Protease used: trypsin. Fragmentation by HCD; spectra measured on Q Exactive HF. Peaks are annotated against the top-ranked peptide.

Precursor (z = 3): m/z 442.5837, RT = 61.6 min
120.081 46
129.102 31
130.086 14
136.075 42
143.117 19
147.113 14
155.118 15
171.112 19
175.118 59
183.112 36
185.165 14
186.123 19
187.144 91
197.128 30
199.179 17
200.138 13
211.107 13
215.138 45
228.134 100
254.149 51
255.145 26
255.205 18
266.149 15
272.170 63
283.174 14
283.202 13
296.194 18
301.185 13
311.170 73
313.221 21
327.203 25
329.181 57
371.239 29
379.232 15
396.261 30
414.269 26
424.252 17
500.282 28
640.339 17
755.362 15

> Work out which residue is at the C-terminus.
R = arginine.

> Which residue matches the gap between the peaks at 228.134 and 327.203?
It works out to 99.069, which fits valine (V) (residue mass 99.068).

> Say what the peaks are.
y1: 175.118
y3^2: 186.123
a2: 200.138
b2-17: 211.107
b2: 228.134
y2-17: 255.145
y2: 272.170
b3: 327.203
y3: 371.239
y4: 500.282
y6-18: 640.339
y7-18: 755.362

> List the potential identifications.
LNVLLDGTEVPR, secure, 99%

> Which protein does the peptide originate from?
Testis expressed 13B (Tex13b, Q99MW5), residues 48 to 59.

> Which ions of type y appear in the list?
y1, y2, y3 and y4.